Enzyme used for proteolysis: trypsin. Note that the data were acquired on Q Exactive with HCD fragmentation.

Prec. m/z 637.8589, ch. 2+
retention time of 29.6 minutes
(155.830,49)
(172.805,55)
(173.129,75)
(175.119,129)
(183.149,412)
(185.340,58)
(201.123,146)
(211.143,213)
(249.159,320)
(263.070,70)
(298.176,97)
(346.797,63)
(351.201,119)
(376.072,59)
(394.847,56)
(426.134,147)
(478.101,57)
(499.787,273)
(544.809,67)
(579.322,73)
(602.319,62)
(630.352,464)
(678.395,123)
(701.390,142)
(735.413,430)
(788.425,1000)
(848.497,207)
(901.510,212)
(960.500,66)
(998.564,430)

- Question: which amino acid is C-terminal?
  R, that is, arginine.

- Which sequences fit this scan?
  YLPISAPALSSR
Confidence: 0.99

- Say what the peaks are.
  internal IS-CO at 173.129, y1 at 175.119, internal LP-CO at 183.149, internal IS at 201.123, internal LP at 211.143, a2 at 249.159, internal PIS at 298.176, y7 2+ at 351.201, y10 2+ at 499.787, y6 at 630.352, y7 at 701.390, y8 at 788.425, y9 at 901.510, y10 at 998.564